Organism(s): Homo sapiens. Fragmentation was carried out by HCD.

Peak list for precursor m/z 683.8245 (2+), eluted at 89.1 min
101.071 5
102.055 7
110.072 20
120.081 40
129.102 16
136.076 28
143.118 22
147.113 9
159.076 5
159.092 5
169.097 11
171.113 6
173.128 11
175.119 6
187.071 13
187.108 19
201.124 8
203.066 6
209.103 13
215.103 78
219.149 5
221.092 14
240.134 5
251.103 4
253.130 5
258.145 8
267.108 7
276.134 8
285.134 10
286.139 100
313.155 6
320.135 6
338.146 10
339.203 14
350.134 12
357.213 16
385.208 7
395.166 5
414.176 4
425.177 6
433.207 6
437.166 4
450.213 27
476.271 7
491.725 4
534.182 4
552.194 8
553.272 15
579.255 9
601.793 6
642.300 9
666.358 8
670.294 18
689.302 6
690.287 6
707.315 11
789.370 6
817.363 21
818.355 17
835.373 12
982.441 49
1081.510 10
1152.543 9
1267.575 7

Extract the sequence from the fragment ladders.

The precursor at m/z 683.8245, charge 2+, has a neutral mass of 1365.634 Da.

y ions: C-terminus first, starting mass water plus a proton (19.018):
y2 313.155: +294.137 = maybe F + F
y3 450.213: +137.058 = H
y4 579.255: +129.042 = E
y5 707.315: +128.060 = Q
y6 835.373: +128.058 = Q
y7 982.441: +147.068 = F
y8 1081.510: +99.069 = V
y9 1152.543: +71.033 = A
y10 1267.575: +115.032 = D
Going from the last y ion to the whole peptide (MH+): 99.07 = V

Start at 1.007 (a proton) and follow the b series from the N-terminus:
b2 215.103: +214.096 = a gap consistent with D + V
b3 286.139: +71.036 = A
b4 385.208: +99.069 = V

Partial sequence: VDAVFQQEH<gap 294.137>.

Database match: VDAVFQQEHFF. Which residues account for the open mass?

FF weighs 294.137, for the gap of 294.137.
Calculated mass 1365.635 Da; observed 1365.634 Da.

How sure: 99%
Assignments:
y2: 313.155
y3: 450.213
y4: 579.255
y5: 707.315
y6: 835.373
y7: 982.441
y7²⁺: 491.725
y8: 1081.510
y9: 1152.543
y10: 1267.575
b2: 215.103
b3: 286.139
b4: 385.208
y5-H2O: 689.302
y5-NH3: 690.287
y6-H2O: 817.363
a2: 187.108
a3: 258.145
a4: 357.213
internal AV-CO: 143.118
internal DA-CO: 159.076
internal AV: 171.113
internal DA: 187.071
internal EH: 267.108
internal FQ: 276.134
internal HF: 285.134
internal QEH: 395.166
internal EHF: 414.176
internal DAVF: 433.207
imm(Q): 101.071
imm(E): 102.055
imm(H): 110.072
imm(F): 120.081